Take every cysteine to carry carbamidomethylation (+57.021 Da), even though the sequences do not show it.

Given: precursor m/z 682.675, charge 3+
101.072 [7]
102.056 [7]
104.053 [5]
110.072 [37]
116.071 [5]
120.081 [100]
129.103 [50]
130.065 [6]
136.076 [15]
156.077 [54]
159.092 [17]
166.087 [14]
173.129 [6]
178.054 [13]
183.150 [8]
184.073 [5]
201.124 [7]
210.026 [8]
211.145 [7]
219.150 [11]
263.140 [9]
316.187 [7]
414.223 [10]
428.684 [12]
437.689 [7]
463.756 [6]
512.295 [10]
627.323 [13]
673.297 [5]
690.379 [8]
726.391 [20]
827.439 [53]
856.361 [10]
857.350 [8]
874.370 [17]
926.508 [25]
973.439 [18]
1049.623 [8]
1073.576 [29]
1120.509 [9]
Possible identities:
1) KWDNENSVFVTVDRSLH (0.99)
Mods: none; Theoretical neutral mass: 2044.9967 Da; Matched intensity: 72%; Backbone bonds with an ion: 9 of 16; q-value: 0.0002; Order taken from the database: K1-E5, N6-S7, R14-L16
Peak labels:
m/z 120.081: immonium F
m/z 156.077: y1
m/z 827.439: y7
m/z 110.072: immonium H
m/z 1073.576: y9
m/z 926.508: y8
m/z 726.391: y6
m/z 973.439: b8
m/z 159.092: immonium W
m/z 874.370: b7
m/z 627.323: y5
m/z 428.684: b7-H2O^2
m/z 512.295: y4
m/z 856.361: b7-H2O
m/z 414.223: y7^2
m/z 1120.509: b9
m/z 857.350: b7-NH3
m/z 437.689: b7^2
m/z 201.124: internal VT
m/z 102.056: immonium E
m/z 463.756: y8^2
m/z 173.129: internal VT-CO
m/z 673.297: b5

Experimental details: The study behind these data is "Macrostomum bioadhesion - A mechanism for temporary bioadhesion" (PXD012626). This sample is of Macrostomum lignano origin. Sample details: strain: DV1; material: tail tissue; extract: deglycosylated. Digest: Lys-N. These are HCD spectra acquired on Q Exactive.